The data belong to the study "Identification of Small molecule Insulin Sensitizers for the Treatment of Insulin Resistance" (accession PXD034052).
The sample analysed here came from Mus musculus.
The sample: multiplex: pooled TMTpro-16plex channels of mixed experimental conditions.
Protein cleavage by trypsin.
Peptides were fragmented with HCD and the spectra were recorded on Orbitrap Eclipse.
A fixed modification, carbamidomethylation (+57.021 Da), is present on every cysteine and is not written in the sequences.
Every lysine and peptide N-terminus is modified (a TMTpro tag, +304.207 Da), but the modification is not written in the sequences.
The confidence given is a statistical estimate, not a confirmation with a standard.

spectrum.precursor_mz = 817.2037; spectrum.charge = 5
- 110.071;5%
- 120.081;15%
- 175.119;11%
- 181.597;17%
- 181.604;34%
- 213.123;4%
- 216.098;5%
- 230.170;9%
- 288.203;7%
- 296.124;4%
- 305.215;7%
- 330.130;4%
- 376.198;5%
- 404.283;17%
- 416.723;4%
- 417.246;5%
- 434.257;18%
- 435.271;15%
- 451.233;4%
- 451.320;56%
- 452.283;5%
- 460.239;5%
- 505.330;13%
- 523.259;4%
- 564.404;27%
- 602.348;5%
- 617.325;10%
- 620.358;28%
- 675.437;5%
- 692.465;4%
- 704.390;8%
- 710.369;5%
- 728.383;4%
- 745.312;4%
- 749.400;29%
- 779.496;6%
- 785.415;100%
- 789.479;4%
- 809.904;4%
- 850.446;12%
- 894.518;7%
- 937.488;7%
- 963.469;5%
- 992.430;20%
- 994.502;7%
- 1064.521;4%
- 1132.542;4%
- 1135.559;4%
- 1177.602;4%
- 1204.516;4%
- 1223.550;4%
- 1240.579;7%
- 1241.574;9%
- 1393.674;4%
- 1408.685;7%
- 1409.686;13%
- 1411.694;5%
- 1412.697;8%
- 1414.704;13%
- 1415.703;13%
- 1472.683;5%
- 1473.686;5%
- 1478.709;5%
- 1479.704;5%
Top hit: VTDETSGCSLTCAQFHPDGLIFGTGTMDSQIK, 90%
PTMs: only the fixed ones
Chemical formula: C162[13C]14H279N41[15N]4O59S3
Calculated monoisotopic mass: 4080.9728 Da
Matched intensity: 40%
Source protein: Pre-mRNA-processing factor 19 (Prpf19, Q99KP6)
Species: Mus musculus
Observed mass: 4080.982 Da
Interpreted peaks: 451.320 (y1), 749.400 (b4), 620.358 (b3), 564.404 (y2), 404.283 (b1), 120.081 (imm. F), 505.330 (b2), 850.446 (b5), 1241.574 (b9), 1412.697 (y23-17(2+)), 994.502 (b7), 305.215 (tag ion), 894.518 (y5), 937.488 (b6), 779.496 (y4), 602.348 (b3-18), 675.437 (y3-17), 216.098 (int GTG), 110.071 (imm. H), 1223.550 (b9-18), 692.465 (y3)